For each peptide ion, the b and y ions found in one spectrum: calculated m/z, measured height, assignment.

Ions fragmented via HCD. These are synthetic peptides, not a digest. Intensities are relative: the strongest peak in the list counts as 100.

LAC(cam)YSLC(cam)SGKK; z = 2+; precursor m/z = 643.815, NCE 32
147.113 17 y1
185.128 36 b2
275.208 5 y2
332.229 9 y3
345.159 50 b3
390.208 2 y7²⁺
419.261 20 y4
471.739 6 y8²⁺
508.222 2 b4
551.755 100 y9²⁺
579.292 33 y5
587.273 47 y10²⁺
595.254 2 b5
692.376 26 y6
779.408 98 y7
942.471 79 y8
1102.502 53 y9
1173.539 18 y10

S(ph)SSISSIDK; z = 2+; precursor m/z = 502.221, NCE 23
147.113 14 y1
255.038 15 b2
262.140 14 y2
342.070 13 b3
375.224 3 y3
455.154 4 b4
462.256 20 y4
549.288 100 y5
662.372 57 y6
749.404 32 y7

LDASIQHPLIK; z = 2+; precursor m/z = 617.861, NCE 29
147.113 42 y1
229.118 84 b2
260.197 20 y2
300.155 23 b3
368.229 3 y6²⁺
373.281 8 y3
387.187 26 b4
424.771 12 y7²⁺
468.287 26 y8²⁺
470.334 100 y4
488.267 3 b9²⁺
500.271 3 b5
503.806 69 y9²⁺
561.319 43 y10²⁺
607.393 45 y5
628.330 5 b6
735.451 64 y6
765.389 26 b7
848.535 40 y7
862.442 6 b8
935.567 56 y8
975.526 18 b9
1006.604 56 y9
1088.610 19 b10
1121.631 32 y10